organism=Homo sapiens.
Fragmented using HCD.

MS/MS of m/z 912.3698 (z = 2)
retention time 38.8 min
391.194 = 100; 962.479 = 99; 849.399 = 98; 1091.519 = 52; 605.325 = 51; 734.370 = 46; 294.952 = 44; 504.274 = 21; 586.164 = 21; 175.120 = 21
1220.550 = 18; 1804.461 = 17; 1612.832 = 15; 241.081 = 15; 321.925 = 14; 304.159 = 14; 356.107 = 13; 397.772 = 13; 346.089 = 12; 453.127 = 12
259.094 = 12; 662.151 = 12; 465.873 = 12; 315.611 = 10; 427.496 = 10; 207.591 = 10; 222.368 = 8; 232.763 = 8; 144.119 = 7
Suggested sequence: EEDDDEELDETLSER [confident, 99%]
Elemental formula: C71H110N18O38; Calculated monoisotopic mass: 1822.7228 Da; Error: +1.2 ppm; Share of listed intensity explained: 75%; Cleavages seen: 11 of 14; Organism: Homo sapiens; Observed mass: 1822.725 Da; Residues the ladder does not order: none
Fragment assignments: y1 +R (175.120); y2 +E (304.159); y3 +S (391.194); y4 +L (504.274); y5 +T (605.325); y6 +E (734.370); y7 +D (849.399); y8 +L (962.479); y9 +E (1091.519); y10 +E (1220.550); b2 +EE (259.094); b2-H2O (241.081); b3-H2O (356.107); b5-H2O (586.164); int(DDD) (346.089)